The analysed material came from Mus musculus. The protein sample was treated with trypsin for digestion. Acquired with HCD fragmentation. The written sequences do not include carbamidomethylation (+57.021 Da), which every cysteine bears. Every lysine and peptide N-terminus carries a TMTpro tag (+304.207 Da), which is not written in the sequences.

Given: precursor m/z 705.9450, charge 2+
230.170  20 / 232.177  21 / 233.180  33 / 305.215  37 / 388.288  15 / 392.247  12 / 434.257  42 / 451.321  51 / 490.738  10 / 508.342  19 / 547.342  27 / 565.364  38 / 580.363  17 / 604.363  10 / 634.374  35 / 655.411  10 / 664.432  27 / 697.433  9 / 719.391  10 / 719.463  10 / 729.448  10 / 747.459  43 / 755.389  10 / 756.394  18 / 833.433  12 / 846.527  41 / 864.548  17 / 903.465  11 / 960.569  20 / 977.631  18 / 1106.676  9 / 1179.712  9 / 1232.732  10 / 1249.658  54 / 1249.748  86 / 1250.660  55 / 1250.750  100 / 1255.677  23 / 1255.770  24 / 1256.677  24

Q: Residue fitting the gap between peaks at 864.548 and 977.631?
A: The peaks are 113.083 apart, matching leucine or isoleucine (L/I) with residue mass 113.084.

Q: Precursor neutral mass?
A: 1409.875 Da; that is (m/z − 1.00728) times 2.

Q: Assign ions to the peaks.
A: y1 +K = 451.321 | y2 +N = 565.364 | y3 +V = 664.432 | y5 +SL = 864.548 | y6 +L = 977.631 | b1 +E = 434.257 | b2 +L = 547.342 | b3 +S = 634.374 | b4 +L = 747.459 | b5 +V = 846.527 | b6 +N = 960.569 | b4-H2O = 729.448 | a4 = 719.463 | parent-NH3^2 = 697.433 | intact tag = 305.215

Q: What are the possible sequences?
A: ELSLVNK
How sure: almost certain, 98%
Other candidates: none

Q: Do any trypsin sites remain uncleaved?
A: No missed sites.